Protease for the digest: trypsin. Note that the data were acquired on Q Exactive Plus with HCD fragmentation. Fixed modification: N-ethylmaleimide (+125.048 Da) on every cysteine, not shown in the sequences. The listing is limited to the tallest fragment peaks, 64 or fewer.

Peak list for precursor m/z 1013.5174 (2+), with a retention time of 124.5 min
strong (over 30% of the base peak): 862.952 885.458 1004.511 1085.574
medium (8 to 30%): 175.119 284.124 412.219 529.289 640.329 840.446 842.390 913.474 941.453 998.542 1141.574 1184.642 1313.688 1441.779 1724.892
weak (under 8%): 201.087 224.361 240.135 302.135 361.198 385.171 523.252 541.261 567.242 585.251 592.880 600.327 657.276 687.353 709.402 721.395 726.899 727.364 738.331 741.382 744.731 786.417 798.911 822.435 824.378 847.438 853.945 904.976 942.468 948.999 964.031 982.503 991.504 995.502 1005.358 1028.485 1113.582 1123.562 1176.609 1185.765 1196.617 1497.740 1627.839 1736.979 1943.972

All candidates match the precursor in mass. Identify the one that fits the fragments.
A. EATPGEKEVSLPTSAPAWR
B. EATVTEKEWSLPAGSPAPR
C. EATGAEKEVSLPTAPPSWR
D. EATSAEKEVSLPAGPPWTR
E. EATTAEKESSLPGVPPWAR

Answer: A

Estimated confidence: 0.99
Peaks accounted for:
  862.952 y16++
  885.458 y8
  1004.511 precursor-H2O++
  1085.574 y10
  1184.642 y11
  1313.688 y12
  529.289 y4
  913.474 y17++
  1441.779 y13
  998.542 y9
  412.219 int(PGEK)
  284.124 b3-H2O
  1724.892 y16
  941.453 b9
  640.329 int(PGEKEV)
  175.119 y1
  842.390 b8
  1141.574 b11
  201.087 b2
  721.395 y13++
  948.999 y18++
  600.327 y5
  824.378 b8-H2O
  853.945 y16-H2O++
  302.135 b3
  1123.562 b11-H2O
  1497.740 b15
  240.135 int(APA)
  567.242 b6-H2O
  1627.839 y15
  687.353 y6
  541.261 int(PGEKE)
  361.198 y2
  1028.485 b10
  385.171 int(TPGE)
  585.251 b6
  1113.582 a11